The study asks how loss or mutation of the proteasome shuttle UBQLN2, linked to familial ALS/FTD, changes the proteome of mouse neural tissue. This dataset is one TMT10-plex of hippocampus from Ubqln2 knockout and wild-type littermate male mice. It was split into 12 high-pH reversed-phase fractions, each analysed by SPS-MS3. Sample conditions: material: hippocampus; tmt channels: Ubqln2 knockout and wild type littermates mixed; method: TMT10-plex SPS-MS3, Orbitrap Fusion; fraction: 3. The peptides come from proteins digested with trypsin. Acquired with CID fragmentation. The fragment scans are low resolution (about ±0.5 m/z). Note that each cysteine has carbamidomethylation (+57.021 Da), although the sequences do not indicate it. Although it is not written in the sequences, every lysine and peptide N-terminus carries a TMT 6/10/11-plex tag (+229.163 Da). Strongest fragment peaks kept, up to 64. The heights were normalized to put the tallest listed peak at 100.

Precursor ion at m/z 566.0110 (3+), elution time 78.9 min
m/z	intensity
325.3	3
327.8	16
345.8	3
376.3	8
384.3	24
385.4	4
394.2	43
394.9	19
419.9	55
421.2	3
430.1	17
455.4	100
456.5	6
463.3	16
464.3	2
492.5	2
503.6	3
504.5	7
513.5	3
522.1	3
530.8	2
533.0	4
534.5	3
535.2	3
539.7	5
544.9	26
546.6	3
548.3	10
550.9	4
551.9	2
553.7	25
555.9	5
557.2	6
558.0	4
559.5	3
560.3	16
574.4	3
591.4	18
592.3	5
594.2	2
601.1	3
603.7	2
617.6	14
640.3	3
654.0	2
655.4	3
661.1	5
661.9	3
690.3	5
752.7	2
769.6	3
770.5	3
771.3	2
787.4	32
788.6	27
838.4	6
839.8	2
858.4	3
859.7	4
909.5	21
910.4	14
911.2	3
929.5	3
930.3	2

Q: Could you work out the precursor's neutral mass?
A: 1695.011 Da, calculated as (m/z − 1.00728) × 3.

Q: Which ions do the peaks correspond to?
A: b4++ at 327.8, y1 at 376.3, b5++ at 384.3, y9+++ or y5++ at 394.2, b6++ at 419.9, y6++ or b2 at 430.1, b7++ at 455.4, y2 at 463.3, y2 13C at 464.3, b9++ at 553.7, parent-H2O+++ at 560.3, y3 at 591.4, y3 13C at 592.3, b10++ at 617.6, y5 at 787.4, b6 at 838.4, b7 at 909.5, b7 13C at 910.4, y7 at 929.5

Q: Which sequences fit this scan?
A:
#1 SLSHLAAPVQSK: 99%

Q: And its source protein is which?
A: Golgin subfamily A member 2 (Golga2, Q921M4, Mus musculus), residues 764 to 775.

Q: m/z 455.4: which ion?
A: For m/z 455.4, the assignment is b7++: the first 7 residues (SLSHLAA), charge 2+.